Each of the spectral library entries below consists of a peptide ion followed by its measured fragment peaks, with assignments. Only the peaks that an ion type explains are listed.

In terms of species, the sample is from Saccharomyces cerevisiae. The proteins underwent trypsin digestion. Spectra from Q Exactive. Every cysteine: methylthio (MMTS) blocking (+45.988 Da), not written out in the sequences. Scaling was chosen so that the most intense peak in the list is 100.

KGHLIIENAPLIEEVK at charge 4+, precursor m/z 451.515
147.113|100 [y1] 246.181|91 [y2] 617.349|90 [y5] 129.102|88 [y1-H2O] 130.086|58 [y1-NH3] 453.264|56 [b8++] 730.433|50 [y6] 549.348|47 [b5] 827.484|47 [y7] 504.263|46 [y4]
488.780|36 [b9++] 791.471|34 [b7] 372.175|32 [int(IEE)] 396.242|29 [b7++] 976.562|28 [b9] 414.246|26 [y7++] 486.256|25 [y4-H2O] 357.212|25 [y3-H2O] 436.264|23 [b4] 662.435|23 [b6]
186.123|21 [b2] 905.515|20 [b8] 645.407|19 [b6-NH3] 375.221|18 [y3]
Assignment confidence: 99%

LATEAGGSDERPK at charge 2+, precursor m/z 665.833
845.406|100 [y8] 916.438|61 [y9] 185.128|41 [b2] 529.304|33 [y4] 157.133|15 [a2] 1045.491|14 [y10] 231.096|14 [int(TE)] 286.177|13 [b3] 788.381|12 [y7] 1146.530|12 [y11]
302.132|9 [int(ATE)] 268.163|9 [b3-H2O]
Assignment confidence: 99%

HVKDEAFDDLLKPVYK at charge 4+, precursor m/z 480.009
506.296|100 [y4] 136.076|69 [Y immonium] 310.176|69 [y2] 529.231|68 [b9++] 197.128|46 [int(PV)] 147.113|39 [y1] 237.134|37 [b2] 634.391|36 [y5] 209.139|35 [a2] 169.133|32 [int(PV-CO)]
471.720|24 [b8++] 1057.454|20 [b9] 747.476|20 [y6] 488.289|19 [y4-H2O] 253.653|18 [y4++] 378.129|18 [int(FDD)] 360.189|16 [int(PVY)] 680.337|16 [b6] 1170.538|14 [b10] 263.102|13 [int(FD)]
292.165|12 [y2-H2O] 414.206|12 [b7++] 409.247|12 [y3] 344.143|11 [int(DDL)] 240.631|10 [b4++] 147.076|10 [y2-NH3++] 201.123|10 [int(DL-CO)] 229.117|10 [int(DL)] 619.344|10 [y10++] 585.773|9 [b10++]
609.298|9 [b5] 242.186|9 [int(LK)] 325.221|7 [int(KPV)] 231.626|7 [b4-H2O++] 827.404|7 [b7]
Assignment confidence: 99%

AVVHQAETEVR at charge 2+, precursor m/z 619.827
832.414|100 [y7] 110.071|86 [H immonium] 704.354|74 [y6] 485.239|66 [y8++] 969.479|46 [y8] 171.113|44 [b2] 143.118|40 [a2] 237.135|20 [int(VH)] 274.188|19 [y2] 175.119|18 [y1]
534.779|16 [y9++] 504.281|14 [y4] 407.242|12 [b4] 379.246|12 [a4] 266.124|12 [int(HQ)]
Assignment confidence: 99%

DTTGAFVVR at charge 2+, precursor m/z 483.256
648.381|100 [y6] 749.429|69 [y7] 520.323|63 [y4] 189.086|51 [a2] 72.081|48 [V immonium] 74.061|41 [T immonium] 120.081|40 [F immonium] 175.119|35 [y1] 591.362|32 [y5] 199.071|27 [b2-H2O]
373.254|23 [y3] 217.081|19 [b2] 300.118|17 [b3-H2O] 88.040|17 [a1] 274.187|17 [y2] 366.212|9 [y7-H2O++] 230.112|9 [int(TGA)] 257.160|8 [y2-NH3]
Assignment confidence: 99%

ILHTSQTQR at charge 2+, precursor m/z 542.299
110.071|100 [H immonium] 720.361|97 [y6] 86.097|53 [L/I immonium] 420.209|52 [y7-H2O++] 429.214|51 [y7++] 857.419|43 [y7] 619.314|37 [y5] 199.180|31 [a2] 364.234|23 [b3] 251.150|19 [int(LH)]
239.114|11 [int(HT)] 175.119|7 [y1]
Assignment confidence: 99%